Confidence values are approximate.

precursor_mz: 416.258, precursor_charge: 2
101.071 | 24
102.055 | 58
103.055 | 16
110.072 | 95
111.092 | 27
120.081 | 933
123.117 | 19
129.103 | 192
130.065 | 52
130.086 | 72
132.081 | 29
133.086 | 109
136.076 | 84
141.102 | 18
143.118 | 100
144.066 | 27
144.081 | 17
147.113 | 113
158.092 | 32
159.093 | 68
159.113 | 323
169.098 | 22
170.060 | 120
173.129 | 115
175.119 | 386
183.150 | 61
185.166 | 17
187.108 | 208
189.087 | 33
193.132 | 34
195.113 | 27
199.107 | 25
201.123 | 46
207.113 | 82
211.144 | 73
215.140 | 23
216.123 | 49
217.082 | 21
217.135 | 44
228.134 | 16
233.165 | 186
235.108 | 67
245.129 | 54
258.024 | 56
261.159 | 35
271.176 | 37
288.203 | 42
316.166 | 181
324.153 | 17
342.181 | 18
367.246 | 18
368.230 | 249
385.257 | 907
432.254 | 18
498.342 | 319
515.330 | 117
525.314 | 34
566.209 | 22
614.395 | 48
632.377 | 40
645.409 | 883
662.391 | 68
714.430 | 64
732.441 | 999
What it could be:
1) VSFIPLR (prob. 99%)
Molecular formula: C40H66N10O9
Cleavages seen: 6 of 6
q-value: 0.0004
From protein: Poly(A) export protein, putative (Tb09.160.2360, Q38FF7)
Residues: 225-231
Peak identities: imm(F) at 120.081 | y(1)-NH3 at 158.092 | a(2) at 159.113 | b(2)-H2O at 169.098 | y(1) at 175.119 | internal IP-CO at 183.150 | b(2) at 187.108 | internal SF-CO at 207.113 | internal IP at 211.144 | internal FI-CO at 233.165 | internal SF at 235.108 | internal FI at 261.159 | y(2)-NH3 at 271.176 | y(2) at 288.203 | b(3)-H2O at 316.166 | y(3)-H2O at 367.246 | y(3)-NH3 at 368.230 | y(3) at 385.257 | y(4) at 498.342 | y(5) at 645.409 | y(6)-H2O at 714.430 | y(6) at 732.441

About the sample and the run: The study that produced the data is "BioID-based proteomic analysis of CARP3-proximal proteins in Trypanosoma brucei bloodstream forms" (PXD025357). The sample material stems from Trypanosoma brucei. Sample conditions: material: cells; time: bloodstream form. Digest: trypsin. Mass spectrometer: Q Exactive. The software merged each recognised isotope cluster into one peak at charge 1.